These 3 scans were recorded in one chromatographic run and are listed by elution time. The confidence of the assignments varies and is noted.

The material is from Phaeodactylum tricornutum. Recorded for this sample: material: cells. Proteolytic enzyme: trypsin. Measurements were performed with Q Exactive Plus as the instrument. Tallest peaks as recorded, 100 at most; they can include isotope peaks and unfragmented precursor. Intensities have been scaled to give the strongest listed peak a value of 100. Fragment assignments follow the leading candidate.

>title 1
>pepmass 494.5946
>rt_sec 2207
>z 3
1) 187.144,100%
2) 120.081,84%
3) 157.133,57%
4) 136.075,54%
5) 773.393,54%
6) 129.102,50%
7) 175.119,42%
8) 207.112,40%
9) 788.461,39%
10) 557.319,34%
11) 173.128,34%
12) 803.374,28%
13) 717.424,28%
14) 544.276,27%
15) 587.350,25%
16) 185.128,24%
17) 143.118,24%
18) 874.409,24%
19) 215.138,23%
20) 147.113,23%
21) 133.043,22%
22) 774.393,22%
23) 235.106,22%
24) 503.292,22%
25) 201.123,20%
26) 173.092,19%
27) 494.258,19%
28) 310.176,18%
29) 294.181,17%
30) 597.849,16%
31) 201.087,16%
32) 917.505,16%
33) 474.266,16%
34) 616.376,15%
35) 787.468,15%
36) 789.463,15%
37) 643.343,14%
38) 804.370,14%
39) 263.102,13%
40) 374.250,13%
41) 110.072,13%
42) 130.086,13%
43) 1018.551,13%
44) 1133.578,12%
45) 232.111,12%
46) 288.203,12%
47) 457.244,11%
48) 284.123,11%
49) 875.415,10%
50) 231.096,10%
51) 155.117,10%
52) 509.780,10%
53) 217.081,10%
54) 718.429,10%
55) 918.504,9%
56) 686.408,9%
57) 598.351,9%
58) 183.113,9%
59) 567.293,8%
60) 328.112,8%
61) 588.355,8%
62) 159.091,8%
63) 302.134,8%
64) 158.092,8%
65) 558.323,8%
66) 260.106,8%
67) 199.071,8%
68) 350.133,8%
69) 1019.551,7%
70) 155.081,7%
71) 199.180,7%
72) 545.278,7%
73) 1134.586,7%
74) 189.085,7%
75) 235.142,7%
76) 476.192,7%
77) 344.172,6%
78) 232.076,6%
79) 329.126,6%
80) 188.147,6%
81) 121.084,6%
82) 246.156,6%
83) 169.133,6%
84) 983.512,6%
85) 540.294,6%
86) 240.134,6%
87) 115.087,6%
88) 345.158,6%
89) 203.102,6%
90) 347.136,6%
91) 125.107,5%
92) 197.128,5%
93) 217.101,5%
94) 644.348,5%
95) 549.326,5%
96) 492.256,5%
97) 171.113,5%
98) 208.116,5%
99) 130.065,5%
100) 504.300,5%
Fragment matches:
| m/z | ion |
|---|---|
| 120.081 | immonium F |
| 121.084 | immonium F isotope |
| 158.092 | y1-17 |
| 173.128 | a2 |
| 175.119 | y1 |
| 183.113 | b2-18 |
| 201.123 | b2 |
| 246.156 | y2 |
| 284.123 | internal TEA-18 |
| 302.134 | internal TEA |
| 350.133 | internal SFD |
| 374.250 | y3 |
| 494.258 | prec^3 |
| 503.292 | y4 |
| 504.300 | y4 isotope |
| 509.780 | y9^2 |
| 567.293 | y10^2 |
| 616.376 | y5 |
| 717.424 | y6 |
| 718.429 | y6 isotope |
| 788.461 | y7 |
| 789.463 | y7 isotope |
| 917.505 | y8 |
| 918.504 | y8 isotope |
| 1018.551 | y9 |
| 1019.551 | y9 isotope |
| 1133.578 | y10 |
| 1134.586 | y10 isotope |
Best hit: LSFDTEATIEKAR selected as M+1
Conf.: near certain, 99%
Explained intensity: 30% | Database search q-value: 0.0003

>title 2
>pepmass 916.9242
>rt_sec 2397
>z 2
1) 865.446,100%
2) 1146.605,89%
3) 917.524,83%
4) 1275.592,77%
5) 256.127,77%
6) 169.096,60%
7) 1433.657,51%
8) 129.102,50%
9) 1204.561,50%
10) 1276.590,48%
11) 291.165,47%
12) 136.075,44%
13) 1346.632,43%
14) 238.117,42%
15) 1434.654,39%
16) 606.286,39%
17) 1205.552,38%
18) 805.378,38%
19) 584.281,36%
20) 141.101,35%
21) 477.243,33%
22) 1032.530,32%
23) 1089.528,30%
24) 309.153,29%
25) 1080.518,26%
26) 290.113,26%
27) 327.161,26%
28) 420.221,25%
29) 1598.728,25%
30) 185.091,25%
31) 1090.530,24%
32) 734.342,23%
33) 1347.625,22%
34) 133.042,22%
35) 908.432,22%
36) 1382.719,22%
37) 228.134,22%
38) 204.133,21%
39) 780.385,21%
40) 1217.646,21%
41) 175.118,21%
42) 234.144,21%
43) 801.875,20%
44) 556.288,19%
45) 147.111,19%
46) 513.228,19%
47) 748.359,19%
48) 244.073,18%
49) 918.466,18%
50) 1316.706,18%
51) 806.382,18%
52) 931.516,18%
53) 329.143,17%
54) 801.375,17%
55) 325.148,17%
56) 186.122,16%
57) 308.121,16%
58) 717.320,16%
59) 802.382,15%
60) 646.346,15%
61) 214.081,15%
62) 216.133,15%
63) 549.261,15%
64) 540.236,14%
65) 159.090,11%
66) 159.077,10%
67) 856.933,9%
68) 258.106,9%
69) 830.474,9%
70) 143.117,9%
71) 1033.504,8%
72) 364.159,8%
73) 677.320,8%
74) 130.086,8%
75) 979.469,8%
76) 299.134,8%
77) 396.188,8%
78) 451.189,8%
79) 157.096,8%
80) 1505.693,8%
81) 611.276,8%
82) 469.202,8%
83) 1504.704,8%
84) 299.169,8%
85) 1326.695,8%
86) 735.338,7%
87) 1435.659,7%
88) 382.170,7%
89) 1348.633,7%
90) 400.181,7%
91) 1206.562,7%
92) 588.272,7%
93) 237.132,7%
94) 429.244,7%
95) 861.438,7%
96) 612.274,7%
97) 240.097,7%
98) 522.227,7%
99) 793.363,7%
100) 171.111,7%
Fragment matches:
| m/z | ion |
|---|---|
| 129.102 | y1-18 |
| 130.086 | y1-17 |
| 147.111 | y1 |
| 159.090 | immonium W |
| 214.081 | b3-18 |
| 216.133 | y2-18 |
| 234.144 | y2 |
| 238.117 | internal SPA-18 |
| 256.127 | internal SPA |
| 258.106 | internal AAD |
| 299.169 | internal NLA |
| 329.143 | b4 |
| 382.170 | b5-18 |
| 400.181 | b5 |
| 420.221 | y3 |
| 469.202 | b6-18 |
| 513.228 | internal PASAAD |
| 540.236 | b7-18 |
| 588.272 | y4-18 |
| 606.286 | y4 |
| 611.276 | b8-18 |
| 717.320 | y5-17 |
| 734.342 | y5 |
| 801.375 | y15^2 |
| 801.875 | y15^2 isotope |
| 802.382 | y15^2 2nd isotope |
| 805.378 | y6 |
| 806.382 | y6 isotope |
| 1089.528 | y9 |
| 1090.530 | y9 isotope |
| 1204.561 | y10 |
| 1275.592 | y11 |
| 1276.590 | y11 isotope |
| 1346.632 | y12 |
| 1347.625 | y12 isotope |
| 1348.633 | y12 2nd isotope |
| 1433.657 | y13 |
| 1434.654 | y13 isotope |
| 1435.659 | y13 2nd isotope |
| 1504.704 | y14 |
Best hit: GSSPASAADGNLAQE(+57.02)WSK
Conf.: likely, 65%

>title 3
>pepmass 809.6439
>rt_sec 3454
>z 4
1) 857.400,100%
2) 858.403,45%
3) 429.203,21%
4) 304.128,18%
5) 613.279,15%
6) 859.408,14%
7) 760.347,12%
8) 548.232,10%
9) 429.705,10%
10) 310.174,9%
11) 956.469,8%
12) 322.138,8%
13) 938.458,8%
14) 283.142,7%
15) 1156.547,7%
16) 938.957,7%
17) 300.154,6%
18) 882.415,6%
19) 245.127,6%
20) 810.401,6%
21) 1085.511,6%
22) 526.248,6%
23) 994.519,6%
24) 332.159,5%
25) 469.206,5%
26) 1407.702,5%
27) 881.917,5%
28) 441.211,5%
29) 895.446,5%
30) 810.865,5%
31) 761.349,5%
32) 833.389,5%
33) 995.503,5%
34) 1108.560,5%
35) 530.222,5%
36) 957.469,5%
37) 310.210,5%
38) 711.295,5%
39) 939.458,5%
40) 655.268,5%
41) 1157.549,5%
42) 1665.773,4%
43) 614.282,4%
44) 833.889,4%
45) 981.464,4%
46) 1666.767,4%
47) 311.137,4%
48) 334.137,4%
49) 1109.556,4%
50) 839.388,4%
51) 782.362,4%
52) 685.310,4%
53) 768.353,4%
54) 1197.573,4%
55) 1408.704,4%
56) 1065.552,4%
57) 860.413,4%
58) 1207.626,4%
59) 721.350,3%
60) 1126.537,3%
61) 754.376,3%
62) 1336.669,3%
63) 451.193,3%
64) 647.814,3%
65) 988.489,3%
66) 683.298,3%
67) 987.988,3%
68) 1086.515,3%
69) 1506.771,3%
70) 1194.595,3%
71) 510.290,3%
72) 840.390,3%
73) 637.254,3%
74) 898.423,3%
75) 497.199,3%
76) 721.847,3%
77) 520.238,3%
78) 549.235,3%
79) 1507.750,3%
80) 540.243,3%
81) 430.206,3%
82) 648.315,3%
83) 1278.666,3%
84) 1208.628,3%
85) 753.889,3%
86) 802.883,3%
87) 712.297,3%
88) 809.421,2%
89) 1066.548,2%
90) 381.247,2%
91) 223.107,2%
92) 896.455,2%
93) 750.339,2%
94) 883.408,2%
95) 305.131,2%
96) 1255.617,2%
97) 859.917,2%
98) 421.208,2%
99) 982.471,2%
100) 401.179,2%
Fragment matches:
| m/z | ion |
|---|---|
| 245.127 | internal PF |
| 283.142 | internal YF-28 |
| 300.154 | internal ADI |
| 304.128 | b3-18 |
| 305.131 | b3-18 isotope |
| 310.174 | y2 |
| 310.210 | internal PIV |
| 311.137 | internal YF |
| 322.138 | b3 |
| 332.159 | internal PFS |
| 334.137 | internal FAD |
| 381.247 | internal APIV |
| 421.208 | y3-18 |
| 429.203 | y7^2 |
| 429.705 | y7^2 isotope |
| 430.206 | y7^2 2nd isotope |
| 441.211 | a4 |
| 451.193 | b4-18 |
| 469.206 | b4 |
| 497.199 | internal YFAD |
| 510.290 | internal PIVAE |
| 526.248 | y4 |
| 540.243 | b5 |
| 548.232 | internal PFSSE |
| 549.235 | internal PFSSE isotope |
| 613.279 | y5 |
| 614.282 | y5 isotope |
| 637.254 | b6-18 |
| 655.268 | b6 |
| 711.295 | internal PFSSEY |
| 712.297 | internal PFSSEY isotope |
| 750.339 | b7-18 |
| 760.347 | y6 |
| 761.349 | y6 isotope |
| 768.353 | b7 |
| 839.388 | y7-18 |
| 840.390 | y7-18 isotope |
| 857.400 | y7 |
| 858.403 | y7 isotope |
| 859.408 | y7 2nd isotope |
| 860.413 | y7 3rd isotope |
| 938.458 | y8-18 |
| 939.458 | y8-18 isotope |
| 956.469 | y8 |
| 957.469 | y8 isotope |
| 981.464 | b9 |
| 982.471 | b9 isotope |
| 1085.511 | y9 |
| 1086.515 | y9 isotope |
| 1156.547 | y10 |
| 1157.549 | y10 isotope |
| 1255.617 | y11 |
Best hit: ASYFADINVSGMKEE(+57.02)APIVAEVPFSSEYK
Conf.: long shot, 25%
Close rivals: ASYFADINVSGMKE(+57.02)EAPIVAEVPFSSEYK [long shot, 25%]; ASYFADINVSGM(+57.02)KEEAPIVAEVPFSSEYK [long shot, 10%]; ASYFADINVSGMK(+57.02)EEAPIVAEVPFSSEYK [long shot, 10%]